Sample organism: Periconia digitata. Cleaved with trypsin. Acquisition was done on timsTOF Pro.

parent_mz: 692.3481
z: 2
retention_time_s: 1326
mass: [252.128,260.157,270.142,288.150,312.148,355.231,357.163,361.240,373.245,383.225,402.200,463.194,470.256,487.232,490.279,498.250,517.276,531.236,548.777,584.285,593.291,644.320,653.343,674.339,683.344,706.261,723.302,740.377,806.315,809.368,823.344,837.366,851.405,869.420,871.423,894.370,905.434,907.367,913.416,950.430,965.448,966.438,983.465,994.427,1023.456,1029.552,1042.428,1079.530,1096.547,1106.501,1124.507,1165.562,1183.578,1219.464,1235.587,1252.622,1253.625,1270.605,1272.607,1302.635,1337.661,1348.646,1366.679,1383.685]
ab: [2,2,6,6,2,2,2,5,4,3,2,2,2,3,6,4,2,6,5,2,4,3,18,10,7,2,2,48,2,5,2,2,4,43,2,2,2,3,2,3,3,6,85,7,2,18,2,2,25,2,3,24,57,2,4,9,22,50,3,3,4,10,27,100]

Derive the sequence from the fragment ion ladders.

The uncharged mass of the precursor at m/z 692.3481 (2+) is 1382.682 Da.

y series, reading in from the C-terminus, initial value water plus a proton (19.018):
y 361.240: +342.222 = unidentified residues
y 490.279: +129.039 = E
y 653.343: +163.064 = Y
y 740.377: +87.034 = S
y 869.420: +129.043 = E
y 983.465: +114.045 = N
y 1096.547: +113.082 = L/I
y 1183.578: +87.031 = S
y 1270.605: +87.027 = S
The last y ion falls 113.08 short of MH+, which corresponds to L/I

b series (read from the N-terminus; start 1.007, a proton):
b 288.150: +287.143 = perhaps M + R, or T + W (order unknown)
b 644.320: +356.170 = unidentified residues
b 1023.456: +379.136 = unidentified residues
b 1124.507: +101.051 = T
From the final b ion to the whole peptide (MH+ minus water): 241.17 = perhaps K + L/I (order unknown)

Reading, N- to C-terminus: LSSLNESYET{241.17} (unresolved stretches are given as masses). Read L as L or I.

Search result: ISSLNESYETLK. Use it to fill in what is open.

The gap of 241.17 is LK, calculated 241.179.
The whole peptide comes to 1382.693 Da, against 1382.682 measured.

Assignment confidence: secure, 99%
Peak labels: 361.240 y3, 490.279 y4, 653.343 y5, 740.377 y6, 869.420 y7, 983.465 y8, 1096.547 y9, 548.777 y9++, 1183.578 y10, 1270.605 y11, 288.150 b3, 644.320 b6, 1023.456 b9, 1124.507 b10, 851.405 y7-H2O, 965.448 y8-H2O, 966.438 y8-NH3, 1079.530 y9-NH3, 1165.562 y10-H2O, 270.142 b3-H2O, 383.225 b4-H2O, 498.250 b5-NH3, 1106.501 b10-H2O, 260.157 a3, 683.344 precursor-H2O++, 1383.685 precursor